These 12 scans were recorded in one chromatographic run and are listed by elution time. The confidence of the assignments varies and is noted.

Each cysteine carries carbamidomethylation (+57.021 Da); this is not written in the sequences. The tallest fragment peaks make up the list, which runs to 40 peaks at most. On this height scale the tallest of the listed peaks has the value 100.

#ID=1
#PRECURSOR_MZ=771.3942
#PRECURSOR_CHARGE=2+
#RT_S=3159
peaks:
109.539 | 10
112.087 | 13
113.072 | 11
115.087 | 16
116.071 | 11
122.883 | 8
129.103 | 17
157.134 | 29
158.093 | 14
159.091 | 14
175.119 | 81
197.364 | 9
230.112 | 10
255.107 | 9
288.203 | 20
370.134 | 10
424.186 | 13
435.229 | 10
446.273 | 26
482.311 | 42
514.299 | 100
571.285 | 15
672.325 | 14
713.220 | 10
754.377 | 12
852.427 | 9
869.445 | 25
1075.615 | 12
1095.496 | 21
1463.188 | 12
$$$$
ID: ALDRDTPPGGDVTAR with an M+1 precursor
Match probability: 85%
Residues the ladder does not order: A1-D5, P7-D11, V12-A14
Peak assignments: y1 (175.119), y4 (446.273), y9 (869.445), y9++ (435.229), b5 (571.285), b6 (672.325), b11 (1095.496), y1-NH3 (158.093), y8-H2O (754.377), y9-NH3 (852.427), a2 (157.134), int(PPGGD) (424.186), immonium R-NH3 (112.087)

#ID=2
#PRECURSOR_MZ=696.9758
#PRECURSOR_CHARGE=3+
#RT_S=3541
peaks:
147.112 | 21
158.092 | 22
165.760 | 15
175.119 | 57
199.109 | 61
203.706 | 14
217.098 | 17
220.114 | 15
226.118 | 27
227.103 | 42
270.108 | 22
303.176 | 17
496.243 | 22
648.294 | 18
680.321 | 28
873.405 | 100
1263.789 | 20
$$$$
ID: PEFNPDGSEKDPQSEEQR
Match probability: 90%
From protein: Flagellar associated protein (CHLRE_14g614850v5, A0A2K3CXH6)
Species: Chlamydomonas reinhardtii
Termini: one end was not made by the enzyme
Residues the ladder does not order: P1-E2, F3-D11, P12-Q13, S14-E16
Peak assignments: y1 (175.119), y2 (303.176), y5 (648.294), y7 (873.405), b2 (227.103), y1-NH3 (158.092), a2 (199.109), int(PQ) (226.118), int(PDG) (270.108)

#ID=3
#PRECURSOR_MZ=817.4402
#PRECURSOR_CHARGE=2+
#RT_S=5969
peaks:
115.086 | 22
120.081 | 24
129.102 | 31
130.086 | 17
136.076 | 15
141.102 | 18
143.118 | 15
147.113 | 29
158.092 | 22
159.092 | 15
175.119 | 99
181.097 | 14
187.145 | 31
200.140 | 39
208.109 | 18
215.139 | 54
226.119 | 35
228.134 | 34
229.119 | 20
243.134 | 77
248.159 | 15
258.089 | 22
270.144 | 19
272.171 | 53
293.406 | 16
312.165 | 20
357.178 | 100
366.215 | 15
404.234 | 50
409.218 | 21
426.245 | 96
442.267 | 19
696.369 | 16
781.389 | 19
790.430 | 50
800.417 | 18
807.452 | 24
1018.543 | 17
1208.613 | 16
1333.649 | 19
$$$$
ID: LENLEVEPQRPPGR
Match probability: 85%
Termini: one end was not made by the enzyme
Residues the ladder does not order: L1-E2, L4-E7, P8-R10, P11-G13
Peak assignments: y1 (175.119), y4 (426.245), y7 (807.452), y7++ (404.234), y12++ (696.369), b2 (243.134), b3 (357.178), b10 (1208.613), y1-NH3 (158.092), y3-NH3 (312.165), y4-NH3 (409.218), y7-NH3 (790.430), y9-NH3 (1018.543), a2 (215.139), int(NL-CO) (200.140), int(PQ) (226.119), int(NL) (228.134), int(EV) (229.119)

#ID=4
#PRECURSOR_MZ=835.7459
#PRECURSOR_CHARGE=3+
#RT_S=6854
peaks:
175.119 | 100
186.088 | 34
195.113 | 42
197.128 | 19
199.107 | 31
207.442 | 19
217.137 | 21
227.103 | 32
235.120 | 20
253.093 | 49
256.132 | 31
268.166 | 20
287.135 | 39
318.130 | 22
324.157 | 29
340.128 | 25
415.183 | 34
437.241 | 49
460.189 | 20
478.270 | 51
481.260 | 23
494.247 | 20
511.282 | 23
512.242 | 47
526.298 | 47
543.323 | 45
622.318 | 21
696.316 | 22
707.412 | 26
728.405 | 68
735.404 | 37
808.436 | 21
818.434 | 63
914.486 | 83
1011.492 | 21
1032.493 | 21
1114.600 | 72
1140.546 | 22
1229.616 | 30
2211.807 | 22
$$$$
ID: PPTTDVGAGGTGQHDSLWGGAPGTLR
Match probability: 90%
From protein: Deleted in lung and esophageal cancer protein 1 Ig-like domain-containing protein (CHLRE_06g296850v5, A0A2K3DQM4)
Species: Chlamydomonas reinhardtii
Termini: one end was not made by the enzyme
Residues the ladder does not order: T3-D5, V6-H14, S16-L17, G19-A21, P22-L25
Peak assignments: y1 (175.119), y5 (543.323), y8 (728.405), y9 (914.486), y11 (1114.600), y12 (1229.616), b2 (195.113), b5 (512.242), b15++ (696.316), y5-NH3 (526.298), a3 (268.166), int(GQ) (186.088), int(PT) (199.107), int(HD) (253.093), int(PGT) (256.132), int(TGQ) (287.135), int(TTD) (318.130), int(HDS) (340.128), int(PTTD) (415.183)

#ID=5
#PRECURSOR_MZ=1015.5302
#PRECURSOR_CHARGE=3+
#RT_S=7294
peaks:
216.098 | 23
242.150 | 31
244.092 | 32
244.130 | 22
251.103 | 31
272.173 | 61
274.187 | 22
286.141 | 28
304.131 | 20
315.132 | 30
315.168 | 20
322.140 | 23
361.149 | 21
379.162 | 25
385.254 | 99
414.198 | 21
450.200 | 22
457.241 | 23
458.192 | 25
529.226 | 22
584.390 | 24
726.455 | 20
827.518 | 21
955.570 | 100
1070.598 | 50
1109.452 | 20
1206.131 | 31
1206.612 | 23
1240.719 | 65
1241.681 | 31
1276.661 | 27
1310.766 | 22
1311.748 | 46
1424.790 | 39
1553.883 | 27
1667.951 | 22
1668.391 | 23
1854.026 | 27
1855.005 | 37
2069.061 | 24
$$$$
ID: LGASYAAGDAVDVWDKNAGLN(deam)GATAAAKPLR
Match probability: 90%
Residues the ladder does not order: L1-A3, S4-A7, G8-V11, D12-V13, W14-D15, K16-N17, G19-L20, G22-A23, A27-K28, P29-R31
Peak assignments: y3 (385.254), y5 (584.390), y7 (726.455), y8 (827.518), y10 (955.570), y11 (1070.598), y13 (1240.719), y14 (1311.748), y16 (1553.883), y18 (1855.005), y20 (2069.061), y24++ (1206.131), b3 (242.150), int(GAS) (216.098), int(AGD) (244.092), int(DK) (244.130), int(SY) (251.103), int(DAV) (286.141), int(ASY-H2O) (304.131), int(AAGD) (315.132), int(ATAA) (315.168), int(ASY) (322.140), int(GASY) (379.162)

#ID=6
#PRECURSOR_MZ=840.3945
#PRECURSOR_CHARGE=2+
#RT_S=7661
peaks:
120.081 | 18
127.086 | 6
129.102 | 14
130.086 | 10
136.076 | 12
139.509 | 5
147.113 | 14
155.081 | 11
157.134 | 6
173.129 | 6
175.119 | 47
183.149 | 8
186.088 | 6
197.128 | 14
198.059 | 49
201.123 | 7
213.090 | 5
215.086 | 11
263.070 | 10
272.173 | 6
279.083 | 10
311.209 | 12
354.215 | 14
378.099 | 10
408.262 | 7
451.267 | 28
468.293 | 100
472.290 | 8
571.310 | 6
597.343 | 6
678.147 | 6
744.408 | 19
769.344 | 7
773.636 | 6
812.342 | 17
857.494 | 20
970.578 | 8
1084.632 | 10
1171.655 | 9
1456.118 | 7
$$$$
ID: M(ox)MDDSNLIFEPPVR
Match probability: 50%
Other possibilities: MM(ox)DDSNLIFEPPVR 45%
From protein: RIB72 protein (CHLRE_02g091700v5, Q8LKK4)
Species: Chlamydomonas reinhardtii
Peak assignments, taking the likeliest candidate: y1 (175.119), y4 (468.293), y5 (597.343), y6 (744.408), y7 (857.494), y8 (970.578), y9 (1084.632), y10 (1171.655), b2 (279.083), y3-NH3 (354.215), y4-NH3 (451.267), b2-CH4SO (215.086), int(PV) (197.128), immonium F (120.081)

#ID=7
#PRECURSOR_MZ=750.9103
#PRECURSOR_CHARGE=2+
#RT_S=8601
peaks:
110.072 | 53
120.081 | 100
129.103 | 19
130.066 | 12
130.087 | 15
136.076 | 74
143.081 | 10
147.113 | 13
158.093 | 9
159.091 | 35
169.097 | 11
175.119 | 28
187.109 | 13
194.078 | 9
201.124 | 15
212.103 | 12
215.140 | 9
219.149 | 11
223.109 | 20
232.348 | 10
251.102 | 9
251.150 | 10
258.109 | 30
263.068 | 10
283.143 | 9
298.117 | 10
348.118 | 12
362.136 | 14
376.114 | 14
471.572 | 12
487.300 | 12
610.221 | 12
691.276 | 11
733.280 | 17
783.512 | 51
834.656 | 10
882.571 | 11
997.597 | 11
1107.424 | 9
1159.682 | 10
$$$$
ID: AADVM(ox)DVPTLIIAR
Match probability: 90%
From protein: isocitrate lyase (CHLRE_06g282800v5, A8J244)
Species: Chlamydomonas reinhardtii
Termini: one end was not made by the enzyme
Residues the ladder does not order: V4-M5, P8-A13
Peak assignments: y1 (175.119), y7 (783.512), y8 (882.571), y9 (997.597), b2 (143.081), b3 (258.109), y1-NH3 (158.093)

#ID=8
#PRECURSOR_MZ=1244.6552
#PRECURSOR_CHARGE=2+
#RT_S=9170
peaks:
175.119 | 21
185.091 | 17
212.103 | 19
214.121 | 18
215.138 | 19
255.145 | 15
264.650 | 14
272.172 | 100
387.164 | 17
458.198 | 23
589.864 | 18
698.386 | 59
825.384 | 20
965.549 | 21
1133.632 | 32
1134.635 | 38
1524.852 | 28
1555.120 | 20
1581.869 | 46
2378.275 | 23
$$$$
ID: AEWAAALEGPM(ox)PLPAPAVPVTEPR with an M+2 precursor
Match probability: 90%
From protein: Uncharacterized protein (CHLRE_14g624900v5, A8IUF4)
Species: Chlamydomonas reinhardtii
Residues the ladder does not order: A1-W3, A5-L13, P14-A15, P16-V18, P19-E22
Peak assignments: y1 (175.119), y2 (272.172), y6 (698.386), y9 (965.549), y11 (1133.632), b3 (387.164), b4 (458.198), y2-NH3 (255.145), y11 isotope (1134.635)

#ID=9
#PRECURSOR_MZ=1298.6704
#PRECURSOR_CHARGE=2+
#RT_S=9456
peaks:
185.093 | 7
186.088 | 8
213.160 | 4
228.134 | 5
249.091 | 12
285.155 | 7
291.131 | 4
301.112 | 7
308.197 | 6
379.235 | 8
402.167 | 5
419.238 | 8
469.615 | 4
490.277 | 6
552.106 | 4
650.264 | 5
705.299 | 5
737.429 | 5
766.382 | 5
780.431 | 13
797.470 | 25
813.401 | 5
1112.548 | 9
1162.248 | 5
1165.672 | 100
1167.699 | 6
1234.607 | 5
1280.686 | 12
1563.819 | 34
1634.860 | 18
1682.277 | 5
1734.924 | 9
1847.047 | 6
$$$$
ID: M(ox)TTDGQVLVAPADDPSLAPPLAPFR with an M+1 precursor
Match probability: 90%
From protein: PF6 protein (CHLRE_10g434400v5, Q9ATK5)
Species: Chlamydomonas reinhardtii
Residues the ladder does not order: M1-T2, T3-V9, P11-D13, P15-A18, P19-L21, P23-R25
Peak assignments: y3 (419.238), y4 (490.277), y7 (797.470), y11 (1165.672), y12 (1280.686), y15 (1563.819), y16 (1634.860), b2 (249.091), y7-NH3 (780.431), b2-CH4SO (185.093), int(GQ) (186.088), int(VL) (213.160), int(QV) (228.134), int(GQV) (285.155), int(DGQ) (301.112), int(PPL) (308.197), int(LAPP) (379.235)

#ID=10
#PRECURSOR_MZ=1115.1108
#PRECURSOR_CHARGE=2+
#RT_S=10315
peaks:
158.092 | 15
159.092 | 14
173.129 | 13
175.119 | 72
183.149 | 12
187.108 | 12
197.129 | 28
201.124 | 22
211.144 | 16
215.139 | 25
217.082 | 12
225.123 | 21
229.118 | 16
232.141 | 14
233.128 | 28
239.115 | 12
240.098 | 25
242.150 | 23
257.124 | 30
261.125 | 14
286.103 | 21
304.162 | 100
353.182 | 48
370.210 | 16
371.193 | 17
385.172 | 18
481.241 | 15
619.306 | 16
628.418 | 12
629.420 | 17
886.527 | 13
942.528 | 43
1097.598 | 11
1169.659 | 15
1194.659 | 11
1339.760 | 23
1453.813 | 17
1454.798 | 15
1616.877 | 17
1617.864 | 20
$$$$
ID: ELQQLYNGLNLPLLTVDER with an M+1 precursor
Match probability: 85%
Other possibilities: ELQQLYN(deam)GLNLPLLTVDER 10%
From protein: IQ motif and ubiquitin-like domain-containing protein (CHLRE_12g502000v5, A0A2K3D359)
Species: Chlamydomonas reinhardtii
Residues the ladder does not order: E1-Q3, Q4-L5, G8-L9, N10-L11, P12-L14, T15-D17
Peak assignments, taking the likeliest candidate: y1 (175.119), y2 (304.162), y5 (619.306), y8 (942.528), y10 (1169.659), y12 (1339.760), y13 (1453.813), y14 (1616.877), b3 (371.193), y1-NH3 (158.092), b2-H2O (225.123), b3-H2O (353.182), b4-H2O (481.241), a2 (215.139), int(TV-CO) (173.129), int(LP-CO) (183.149), int(TV) (201.124), int(LP) (211.144), int(LQ) (242.150), int(QQ) (257.124), int(LQQ) (370.210)

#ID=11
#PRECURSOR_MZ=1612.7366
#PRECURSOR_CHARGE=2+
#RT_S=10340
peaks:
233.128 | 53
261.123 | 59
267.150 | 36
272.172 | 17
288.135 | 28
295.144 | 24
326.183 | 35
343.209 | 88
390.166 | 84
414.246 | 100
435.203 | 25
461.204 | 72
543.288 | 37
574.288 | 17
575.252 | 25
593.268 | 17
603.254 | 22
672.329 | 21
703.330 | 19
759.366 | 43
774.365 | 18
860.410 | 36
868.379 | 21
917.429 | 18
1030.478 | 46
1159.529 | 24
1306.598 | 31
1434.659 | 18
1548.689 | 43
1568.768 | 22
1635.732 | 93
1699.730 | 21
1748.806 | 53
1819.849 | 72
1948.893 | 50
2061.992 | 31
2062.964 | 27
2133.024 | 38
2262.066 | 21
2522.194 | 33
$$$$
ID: FFGTANPYEALEALSNQFESM(ox)TSEEAPAR with an M+1 precursor
Match probability: 80%
Other possibilities: FFGTAN(deam)PYEALEALSNQFESM(ox)TSEEAPAR 10%
Peak assignments, taking the likeliest candidate: y3 (343.209), y4 (414.246), y5 (543.288), y6 (672.329), y7 (759.366), y8 (860.410), y15 (1699.730), b2 (295.144), y3-NH3 (326.183), y10-CH4SO (1030.478), y11-CH4SO (1159.529), y12-CH4SO (1306.598), y13-CH4SO (1434.659), y14-CH4SO (1548.689), y15-CH4SO (1635.732), y16-CH4SO (1748.806), y17-CH4SO (1819.849), y18-CH4SO (1948.893), y21-CH4SO (2262.066), b4-H2O (435.203), a2 (267.150), int(PYE) (390.166), int(PYEA) (461.204), int(PYEAL) (574.288), int(PYEALE) (703.330)

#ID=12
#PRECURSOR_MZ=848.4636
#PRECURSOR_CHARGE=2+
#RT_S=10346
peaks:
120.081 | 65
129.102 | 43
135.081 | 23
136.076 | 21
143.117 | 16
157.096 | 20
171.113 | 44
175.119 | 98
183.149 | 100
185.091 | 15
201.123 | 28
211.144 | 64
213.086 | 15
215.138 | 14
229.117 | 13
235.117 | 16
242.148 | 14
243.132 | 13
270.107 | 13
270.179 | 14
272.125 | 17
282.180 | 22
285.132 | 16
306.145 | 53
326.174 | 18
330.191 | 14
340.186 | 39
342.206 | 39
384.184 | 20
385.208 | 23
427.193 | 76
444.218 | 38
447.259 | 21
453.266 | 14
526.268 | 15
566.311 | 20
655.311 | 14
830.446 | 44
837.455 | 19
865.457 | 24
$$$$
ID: LGVDPLELQFHPIAF
Match probability: 60%
Other possibilities: PASGAAARPASARPTSAR with an M+1 precursor 10%
Peak assignments, taking the likeliest candidate: y4 (447.259), b2 (171.113), b3 (270.179), b4 (385.208), b8 (837.455), a2 (143.117), immonium F (120.081)

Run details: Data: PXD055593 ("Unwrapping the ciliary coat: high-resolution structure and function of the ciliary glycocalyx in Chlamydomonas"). Species of origin: Chlamydomonas reinhardtii. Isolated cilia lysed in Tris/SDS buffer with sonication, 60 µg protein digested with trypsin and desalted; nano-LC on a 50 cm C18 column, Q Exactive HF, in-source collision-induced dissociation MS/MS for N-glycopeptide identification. The sample was digested using trypsin. Instrument used: Q Exactive HF. Fragmentation used: HCD.